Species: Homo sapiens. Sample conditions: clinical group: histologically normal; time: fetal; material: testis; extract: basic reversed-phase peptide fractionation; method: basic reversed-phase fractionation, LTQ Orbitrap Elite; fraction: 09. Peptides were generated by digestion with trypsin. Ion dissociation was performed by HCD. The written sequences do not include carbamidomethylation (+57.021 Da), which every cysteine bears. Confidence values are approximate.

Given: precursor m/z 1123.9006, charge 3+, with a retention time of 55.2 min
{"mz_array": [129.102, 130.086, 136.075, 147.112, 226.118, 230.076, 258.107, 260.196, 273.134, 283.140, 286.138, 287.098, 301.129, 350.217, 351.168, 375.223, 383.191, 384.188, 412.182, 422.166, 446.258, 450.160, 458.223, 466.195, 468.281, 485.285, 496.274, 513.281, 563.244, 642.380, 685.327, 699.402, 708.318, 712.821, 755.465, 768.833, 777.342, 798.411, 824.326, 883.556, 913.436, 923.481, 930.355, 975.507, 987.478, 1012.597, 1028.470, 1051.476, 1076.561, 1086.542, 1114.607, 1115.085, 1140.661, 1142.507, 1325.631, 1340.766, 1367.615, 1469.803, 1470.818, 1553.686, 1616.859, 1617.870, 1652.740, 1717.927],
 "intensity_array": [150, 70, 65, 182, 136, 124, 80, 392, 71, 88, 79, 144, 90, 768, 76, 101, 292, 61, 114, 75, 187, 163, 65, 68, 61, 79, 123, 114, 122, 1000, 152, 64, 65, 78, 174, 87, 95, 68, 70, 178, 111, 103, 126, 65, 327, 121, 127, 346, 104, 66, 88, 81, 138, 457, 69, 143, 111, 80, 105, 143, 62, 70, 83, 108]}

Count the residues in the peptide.
Residue count: 30.

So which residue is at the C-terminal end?
Lysine, written K.

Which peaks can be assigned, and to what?
y_1-18	129.10
y_1-17	130.09
Y immonium	136.08
y_1	147.11
int PQ	226.12
int DN	230.08
int QE	258.11
y_2	260.20
int HY-28	273.13
int PQG	283.14
int GDL	286.14
int HY	301.13
b_3	350.22
y_3	375.22
int PVAD	383.19
int PQGE	412.18
y_4	446.26
int ESLQ	458.22
int EKIP	468.28
a_4	485.29
int PVADI	496.27
b_4	513.28
b_10-17^2	563.24
y_6	642.38
b_6	685.33
b_13^2	712.82
y_7	755.47
b_14-17^2	768.83
b_14^2	777.34
b_7	798.41
y_8	883.56
b_8	913.44
y_9	1012.60
b_9	1028.47
y_10	1140.66
b_10	1142.51
y_12	1340.77
b_12	1367.62
y_13	1469.80
y_13+i	1470.82
b_14	1553.69
b_15	1652.74
y_15	1717.93

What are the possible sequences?
VLHYGDLDDNPQGEVTFESLQEKIPVADIK (0.99)

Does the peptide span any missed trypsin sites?
Missed cleavages: 1; C-terminal to K23.

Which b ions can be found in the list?
b3, b4, b6, b7, b8, b9, b10, b12, b13, b14 and b15.